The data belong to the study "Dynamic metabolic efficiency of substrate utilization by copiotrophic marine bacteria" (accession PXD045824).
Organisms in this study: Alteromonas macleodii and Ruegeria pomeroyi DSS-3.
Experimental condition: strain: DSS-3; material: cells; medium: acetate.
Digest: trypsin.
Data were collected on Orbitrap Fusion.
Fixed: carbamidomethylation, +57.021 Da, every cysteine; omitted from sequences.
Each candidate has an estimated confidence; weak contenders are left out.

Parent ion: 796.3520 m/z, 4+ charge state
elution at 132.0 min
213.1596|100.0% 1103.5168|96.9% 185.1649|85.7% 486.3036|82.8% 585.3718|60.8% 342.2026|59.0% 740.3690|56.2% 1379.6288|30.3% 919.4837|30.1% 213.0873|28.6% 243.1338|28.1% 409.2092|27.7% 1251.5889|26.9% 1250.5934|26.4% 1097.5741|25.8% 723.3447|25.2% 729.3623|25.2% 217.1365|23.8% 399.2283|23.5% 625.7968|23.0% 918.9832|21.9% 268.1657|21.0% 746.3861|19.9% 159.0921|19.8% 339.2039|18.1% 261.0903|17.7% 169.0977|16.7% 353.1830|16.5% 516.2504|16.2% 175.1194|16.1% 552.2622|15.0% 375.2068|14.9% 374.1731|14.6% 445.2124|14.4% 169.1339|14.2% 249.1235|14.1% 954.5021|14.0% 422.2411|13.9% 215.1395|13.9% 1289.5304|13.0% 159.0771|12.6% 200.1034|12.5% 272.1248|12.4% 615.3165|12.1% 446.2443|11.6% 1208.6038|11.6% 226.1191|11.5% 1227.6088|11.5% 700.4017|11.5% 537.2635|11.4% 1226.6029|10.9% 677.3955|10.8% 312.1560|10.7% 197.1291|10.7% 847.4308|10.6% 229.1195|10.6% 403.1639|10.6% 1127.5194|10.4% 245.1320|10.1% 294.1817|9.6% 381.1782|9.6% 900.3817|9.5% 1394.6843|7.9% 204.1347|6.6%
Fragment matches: 175.12 (y1) | 486.30 (y4) | 585.37 (y5) | 700.40 (y6) | 399.23 (y7^2) | 1097.57 (y10) | 1226.60 (y11) | 245.13 (b2) | 374.17 (b3) | 445.21 (b4) | 516.25 (b5) | 615.32 (b6) | 1289.53 (b12) | 1208.60 (y11-H2O) | 217.14 (a2) | 272.12 (internal-EAA) | 312.16 (internal-PDV) | 409.21 (internal-PDVP) | 1227.61 (y11 isotope)
Peptide matches:
  MIEAAVEEDDDAMMEYLEGNEPDVPTLR (very likely, 90%)
Modifications: none; Calculated monoisotopic mass: 3181.3777 Da; Bond coverage: 13 of 27; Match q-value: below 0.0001; Organism: Ruegeria pomeroyi